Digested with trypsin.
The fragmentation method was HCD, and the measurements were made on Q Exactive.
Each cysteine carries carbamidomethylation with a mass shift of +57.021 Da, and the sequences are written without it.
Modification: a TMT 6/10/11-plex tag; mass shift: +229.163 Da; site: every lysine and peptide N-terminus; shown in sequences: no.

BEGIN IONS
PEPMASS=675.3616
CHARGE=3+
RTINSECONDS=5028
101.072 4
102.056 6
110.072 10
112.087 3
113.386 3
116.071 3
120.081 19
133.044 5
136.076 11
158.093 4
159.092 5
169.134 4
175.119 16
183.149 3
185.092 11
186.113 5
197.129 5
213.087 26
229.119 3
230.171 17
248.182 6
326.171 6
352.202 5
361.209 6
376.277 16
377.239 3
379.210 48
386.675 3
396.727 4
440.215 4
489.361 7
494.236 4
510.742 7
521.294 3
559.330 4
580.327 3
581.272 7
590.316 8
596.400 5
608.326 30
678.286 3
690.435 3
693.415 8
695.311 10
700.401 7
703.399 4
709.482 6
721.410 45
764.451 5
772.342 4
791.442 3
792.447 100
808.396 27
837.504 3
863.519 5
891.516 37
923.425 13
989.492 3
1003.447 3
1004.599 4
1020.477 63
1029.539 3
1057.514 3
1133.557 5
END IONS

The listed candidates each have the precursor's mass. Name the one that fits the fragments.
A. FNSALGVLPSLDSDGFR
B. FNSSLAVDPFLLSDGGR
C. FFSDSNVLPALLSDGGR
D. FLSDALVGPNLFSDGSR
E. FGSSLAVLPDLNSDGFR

E, FGSSLAVLPDLNSDGFR. Matched b and y ions by option: 5 for A, 2 for B, 2 for C, 2 for D and 17 for E.

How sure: 0.99
Ion assignments: immonium R-NH3 (112.087); immonium F (120.081); y_1-NH3 (158.093); y_1 (175.119); internal PD-CO (185.092); internal PD (213.087); internal DL (229.119); intact tag (230.171); internal LPD (326.171); b_1 (377.239); y_3 (379.210); internal PDLN (440.215); y_4 (494.236); y_9^2+ (510.742); b_3 (521.294); a_4 (580.327); y_5 (581.272); b_4-H2O (590.316); b_4 (608.326); y_6-NH3 (678.286); a_5 (693.415); y_6 (695.311); b_5-H2O (703.399); b_5 (721.410); a_6 (764.451); b_6 (792.447); y_7 (808.396); a_7 (863.519); b_7 (891.516); y_8 (923.425); y_9-NH3 (1003.447); b_8 (1004.599); y_9 (1020.477); y_10 (1133.557)